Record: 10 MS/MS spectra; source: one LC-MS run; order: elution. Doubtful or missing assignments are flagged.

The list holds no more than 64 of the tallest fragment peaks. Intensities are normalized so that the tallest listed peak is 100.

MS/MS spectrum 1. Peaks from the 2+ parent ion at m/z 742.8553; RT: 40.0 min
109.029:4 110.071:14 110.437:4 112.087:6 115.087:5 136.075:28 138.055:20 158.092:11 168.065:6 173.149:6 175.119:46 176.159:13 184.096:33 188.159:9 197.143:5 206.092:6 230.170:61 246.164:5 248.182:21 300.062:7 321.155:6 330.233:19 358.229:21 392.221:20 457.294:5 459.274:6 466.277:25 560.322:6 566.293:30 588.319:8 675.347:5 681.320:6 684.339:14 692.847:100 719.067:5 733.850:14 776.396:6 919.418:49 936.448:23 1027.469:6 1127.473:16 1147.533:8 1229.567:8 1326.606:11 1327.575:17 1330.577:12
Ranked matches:
- (+229.16)-QTESEDK(+100.02)YR	strong
Peak labels: [(175.119, "y1"), (566.293, "y3"), (681.320, "y4"), (1127.473, "y8"), (358.229, "b1"), (459.274, "b2"), (588.319, "b3"), (675.347, "b4"), (919.418, "b6"), (1147.533, "b7"), (158.092, "y1-NH3"), (321.155, "y2-NH3"), (330.233, "a1"), (560.322, "a3"), (733.850, "p-H2O²⁺"), (112.087, "Imm-R-NH3"), (136.075, "Imm-Y"), (230.170, "tag ion")]

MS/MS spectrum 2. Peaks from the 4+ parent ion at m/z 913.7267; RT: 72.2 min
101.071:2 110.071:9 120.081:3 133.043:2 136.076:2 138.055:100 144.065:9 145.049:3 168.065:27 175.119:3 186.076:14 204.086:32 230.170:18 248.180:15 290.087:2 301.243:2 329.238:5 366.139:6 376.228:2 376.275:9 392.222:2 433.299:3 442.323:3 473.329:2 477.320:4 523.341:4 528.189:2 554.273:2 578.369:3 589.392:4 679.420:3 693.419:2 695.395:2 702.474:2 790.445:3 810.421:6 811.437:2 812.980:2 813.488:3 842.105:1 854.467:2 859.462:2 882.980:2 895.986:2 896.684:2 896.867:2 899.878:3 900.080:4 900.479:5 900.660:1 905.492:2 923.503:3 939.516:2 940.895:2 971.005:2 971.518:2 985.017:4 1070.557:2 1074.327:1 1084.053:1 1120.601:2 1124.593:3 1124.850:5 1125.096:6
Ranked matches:
- (+229.16)-GHVLFRPTVSQQQTC(+57.02)PTC(+57.02)STTLLN(+0.98)GDFK(+229.16)	strong
Peak labels: [(376.275, "y1"), (523.341, "y2"), (695.395, "y4"), (810.421, "y5"), (923.503, "y6"), (790.445, "b12²⁺"), (854.467, "b13²⁺"), (985.017, "b15²⁺"), (1084.053, "b17²⁺"), (905.492, "y6-H2O"), (1120.601, "y8-NH3"), (895.986, "b14-H2O²⁺"), (101.071, "Imm-Q"), (110.071, "Imm-H"), (120.081, "Imm-F"), (133.043, "Imm-C(cam)"), (230.170, "tag ion")]

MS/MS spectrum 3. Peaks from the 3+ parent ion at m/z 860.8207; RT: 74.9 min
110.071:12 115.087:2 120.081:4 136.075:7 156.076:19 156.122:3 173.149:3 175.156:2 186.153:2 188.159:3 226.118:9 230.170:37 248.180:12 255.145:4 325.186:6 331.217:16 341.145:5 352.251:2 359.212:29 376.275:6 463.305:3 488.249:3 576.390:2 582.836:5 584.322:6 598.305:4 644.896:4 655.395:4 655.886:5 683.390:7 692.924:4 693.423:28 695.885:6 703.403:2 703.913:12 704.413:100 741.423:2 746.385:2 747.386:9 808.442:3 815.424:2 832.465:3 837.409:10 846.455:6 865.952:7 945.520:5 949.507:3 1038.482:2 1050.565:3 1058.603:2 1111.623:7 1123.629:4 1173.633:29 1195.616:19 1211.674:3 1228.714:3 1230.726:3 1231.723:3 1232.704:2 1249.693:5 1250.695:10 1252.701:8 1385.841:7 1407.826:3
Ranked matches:
- (+229.16)-EPQVYVLDPPK(+229.16)EELSK(+229.16) and a sodium ion in place of a proton (+21.982 Da), position not fixed by the fragments	strong
Peak labels: [(376.275, "y1"), (463.305, "y2"), (576.390, "y3"), (655.886, "y7²⁺"), (1407.826, "y8"), (704.413, "y8²⁺"), (1111.623, "y15²⁺"), (741.423, "y15³⁺"), (359.212, "b1"), (584.322, "b3"), (683.390, "b4"), (846.455, "b5"), (945.520, "b6"), (1058.603, "b7"), (1173.633, "b8"), (1050.565, "b14-H2O²⁺"), (331.217, "a1"), (655.395, "a4"), (226.118, "int PQ"), (325.186, "int PQV"), (488.249, "int PQVY"), (136.075, "Imm-Y"), (230.170, "tag ion")]

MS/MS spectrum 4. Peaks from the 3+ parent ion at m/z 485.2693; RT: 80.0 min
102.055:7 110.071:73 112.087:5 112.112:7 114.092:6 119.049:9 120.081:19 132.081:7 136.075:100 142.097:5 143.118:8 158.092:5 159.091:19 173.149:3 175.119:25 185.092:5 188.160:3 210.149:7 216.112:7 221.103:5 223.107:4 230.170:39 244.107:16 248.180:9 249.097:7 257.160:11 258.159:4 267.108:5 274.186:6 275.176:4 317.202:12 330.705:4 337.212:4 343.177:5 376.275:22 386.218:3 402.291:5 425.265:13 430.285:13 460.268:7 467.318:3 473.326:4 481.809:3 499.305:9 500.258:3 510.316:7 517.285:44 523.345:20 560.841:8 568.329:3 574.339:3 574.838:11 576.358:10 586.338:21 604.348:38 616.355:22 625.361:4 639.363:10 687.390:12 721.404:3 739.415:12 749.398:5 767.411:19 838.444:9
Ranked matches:
- (+229.16)-SLSSYAVGWVR	very strong
Peak labels: [(175.119, "y1"), (274.186, "y2"), (460.268, "y3"), (517.285, "y4"), (616.355, "y5"), (687.390, "y6"), (317.202, "b1"), (430.285, "b2"), (604.348, "b4"), (767.411, "b5"), (838.444, "b6"), (158.092, "y1-NH3"), (257.160, "y2-NH3"), (500.258, "y4-NH3"), (499.305, "b3-H2O"), (586.338, "b4-H2O"), (749.398, "b5-H2O"), (402.291, "a2"), (739.415, "a5"), (216.112, "int GW-CO"), (244.107, "int GW"), (343.177, "int VGW"), (112.087, "Imm-R-NH3"), (136.075, "Imm-Y"), (159.091, "Imm-W"), (230.170, "tag ion")]

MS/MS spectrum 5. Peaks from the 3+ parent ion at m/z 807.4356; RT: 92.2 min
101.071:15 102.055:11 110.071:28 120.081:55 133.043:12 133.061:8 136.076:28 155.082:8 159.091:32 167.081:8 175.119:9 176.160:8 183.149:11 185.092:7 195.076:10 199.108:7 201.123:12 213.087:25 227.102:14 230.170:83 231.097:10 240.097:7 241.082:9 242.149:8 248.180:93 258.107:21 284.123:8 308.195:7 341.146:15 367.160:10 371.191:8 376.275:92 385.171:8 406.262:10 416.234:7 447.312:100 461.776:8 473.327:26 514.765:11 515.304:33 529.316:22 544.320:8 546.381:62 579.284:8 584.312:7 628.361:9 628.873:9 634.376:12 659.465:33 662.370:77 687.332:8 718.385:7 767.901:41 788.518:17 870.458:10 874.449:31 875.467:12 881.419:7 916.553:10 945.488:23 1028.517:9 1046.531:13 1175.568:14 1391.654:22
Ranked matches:
- (+229.16)-GK(+100.02)FPDATETDLQELVAK(+229.16)	strong
Peak labels: [(376.275, "y1"), (447.312, "y2"), (546.381, "y3"), (659.465, "y4"), (788.518, "y5"), (916.553, "y6"), (515.304, "b2"), (662.370, "b3"), (874.449, "b5"), (945.488, "b6"), (1046.531, "b7"), (1175.568, "b8"), (1391.654, "b10"), (881.419, "b13²⁺"), (1028.517, "b7-H2O"), (514.765, "b7-H2O²⁺"), (579.284, "b8-H2O²⁺"), (687.332, "b10-H2O²⁺"), (634.376, "a3"), (185.092, "int PD-CO"), (213.087, "int PD"), (231.097, "int TE"), (240.097, "int QE-H2O"), (242.149, "int LQ"), (258.107, "int QE"), (284.123, "int PDA"), (371.191, "int LQE"), (385.171, "int PDAT"), (101.071, "Imm-Q"), (102.055, "Imm-E"), (120.081, "Imm-F"), (230.170, "tag ion")]

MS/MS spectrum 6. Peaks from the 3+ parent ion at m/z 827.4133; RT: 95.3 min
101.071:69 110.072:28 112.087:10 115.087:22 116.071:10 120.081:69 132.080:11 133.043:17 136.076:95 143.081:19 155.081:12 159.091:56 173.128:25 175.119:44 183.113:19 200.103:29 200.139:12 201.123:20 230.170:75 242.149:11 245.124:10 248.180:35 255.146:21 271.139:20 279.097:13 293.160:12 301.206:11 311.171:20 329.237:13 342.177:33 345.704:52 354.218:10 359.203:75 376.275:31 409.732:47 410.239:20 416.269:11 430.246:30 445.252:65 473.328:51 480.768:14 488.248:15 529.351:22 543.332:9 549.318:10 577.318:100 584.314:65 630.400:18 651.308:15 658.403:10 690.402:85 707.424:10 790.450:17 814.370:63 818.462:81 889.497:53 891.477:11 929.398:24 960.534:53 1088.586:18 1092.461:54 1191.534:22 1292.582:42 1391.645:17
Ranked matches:
- (+229.16)-AEFLQAAQVTVYDYYEPSR via the M+1 peak	very strong
Peak labels: [(175.119, "y1"), (359.203, "y3"), (488.248, "y4"), (651.308, "y5"), (814.370, "y6"), (929.398, "y7"), (1092.461, "y8"), (1191.534, "y9"), (1292.582, "y10"), (1391.645, "y11"), (301.206, "b1"), (430.246, "b2"), (577.318, "b3"), (690.402, "b4"), (818.462, "b5"), (889.497, "b6"), (960.534, "b7"), (1088.586, "b8"), (245.124, "y2-NH3"), (342.177, "y3-NH3"), (549.318, "a3"), (115.087, "int AA-CO"), (143.081, "int AA"), (173.128, "int VT-CO"), (183.113, "int VT-H2O"), (200.103, "int QA"), (201.123, "int VT"), (242.149, "int LQ"), (271.139, "int QAA"), (279.097, "int YD"), (101.071, "Imm-Q"), (112.087, "Imm-R-NH3"), (120.081, "Imm-F"), (136.076, "Imm-Y"), (230.170, "tag ion")]

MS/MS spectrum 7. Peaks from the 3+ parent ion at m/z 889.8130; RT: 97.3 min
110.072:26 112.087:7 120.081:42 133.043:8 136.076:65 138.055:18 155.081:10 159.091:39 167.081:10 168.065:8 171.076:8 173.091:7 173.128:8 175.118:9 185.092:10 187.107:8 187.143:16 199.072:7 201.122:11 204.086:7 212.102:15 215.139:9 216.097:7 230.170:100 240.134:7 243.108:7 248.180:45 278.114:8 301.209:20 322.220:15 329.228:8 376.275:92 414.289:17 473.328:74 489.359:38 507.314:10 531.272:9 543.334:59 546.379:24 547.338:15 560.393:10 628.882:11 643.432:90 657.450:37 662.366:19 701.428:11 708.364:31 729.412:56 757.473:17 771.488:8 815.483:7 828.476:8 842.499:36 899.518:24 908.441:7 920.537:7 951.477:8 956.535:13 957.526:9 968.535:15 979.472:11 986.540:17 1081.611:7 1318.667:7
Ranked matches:
- (+229.16)-ALEWLGSIDTGGNTAYNQGLK(+229.16) via the M+1 peak	strong
Peak labels: [(376.275, "y1"), (489.359, "y2"), (546.379, "y3"), (301.209, "b1"), (414.289, "b2"), (543.334, "b3"), (729.412, "b4"), (842.499, "b5"), (899.518, "b6"), (986.540, "b7"), (968.535, "b7-H2O"), (1081.611, "b8-H2O"), (216.097, "int TGG"), (136.076, "Imm-Y"), (159.091, "Imm-W"), (230.170, "tag ion")]

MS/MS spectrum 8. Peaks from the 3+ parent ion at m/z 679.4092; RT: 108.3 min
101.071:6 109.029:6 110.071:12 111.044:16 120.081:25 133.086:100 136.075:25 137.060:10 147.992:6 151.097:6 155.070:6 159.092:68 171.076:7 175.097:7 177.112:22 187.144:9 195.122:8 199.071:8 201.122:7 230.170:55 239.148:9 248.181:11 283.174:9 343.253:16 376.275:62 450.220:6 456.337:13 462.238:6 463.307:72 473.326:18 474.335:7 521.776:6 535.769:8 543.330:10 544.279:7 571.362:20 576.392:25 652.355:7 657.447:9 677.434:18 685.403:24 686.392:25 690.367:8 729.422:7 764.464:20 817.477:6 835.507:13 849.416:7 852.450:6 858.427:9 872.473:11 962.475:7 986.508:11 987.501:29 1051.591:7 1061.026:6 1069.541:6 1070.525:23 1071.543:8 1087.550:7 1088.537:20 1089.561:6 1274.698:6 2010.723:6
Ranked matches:
- (+229.16)-LIDIGVAGFRIDASK(+229.16) via the M+3 peak	weak
Peak labels: [(376.275, "y1"), (463.307, "y2"), (343.253, "b1"), (456.337, "b2"), (571.362, "b3"), (120.081, "Imm-F"), (230.170, "tag ion")]

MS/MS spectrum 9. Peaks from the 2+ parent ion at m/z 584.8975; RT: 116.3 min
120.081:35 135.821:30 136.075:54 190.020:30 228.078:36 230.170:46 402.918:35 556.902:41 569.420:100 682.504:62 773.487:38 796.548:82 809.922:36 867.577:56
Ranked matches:
- (+229.16)-LILLNAVAL	very strong
Peak labels: [(569.420, "b3"), (682.504, "b4"), (796.548, "b5"), (867.577, "b6"), (230.170, "tag ion")]

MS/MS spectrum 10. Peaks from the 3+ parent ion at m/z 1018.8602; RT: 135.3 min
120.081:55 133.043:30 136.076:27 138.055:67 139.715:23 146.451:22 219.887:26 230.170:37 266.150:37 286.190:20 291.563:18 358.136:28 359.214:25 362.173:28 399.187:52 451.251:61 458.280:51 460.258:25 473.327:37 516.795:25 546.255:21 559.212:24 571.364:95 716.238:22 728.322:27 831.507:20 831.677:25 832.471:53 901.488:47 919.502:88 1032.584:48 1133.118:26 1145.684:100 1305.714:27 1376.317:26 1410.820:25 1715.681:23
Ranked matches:
- (+229.16)-EVIFNSLLC(+57.02)PSVDFVFLGAEDGGQVL	strong
Peak labels: [(359.214, "b1"), (458.280, "b2"), (571.364, "b3"), (832.471, "b5"), (919.502, "b6"), (1032.584, "b7"), (1145.684, "b8"), (1305.714, "b9"), (901.488, "b6-H2O"), (358.136, "int DGGQ"), (362.173, "int VDF"), (399.187, "int PSVD"), (546.255, "int PSVDF"), (120.081, "Imm-F"), (133.043, "Imm-C(cam)"), (230.170, "tag ion")]

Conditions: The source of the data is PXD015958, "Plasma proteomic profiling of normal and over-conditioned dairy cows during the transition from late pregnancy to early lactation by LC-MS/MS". The sample was obtained from Bos taurus. Experimental condition: strain: Holstein; material: blood plasma. Peptides were produced with trypsin as the protease. The peptides were measured on Q Exactive Plus.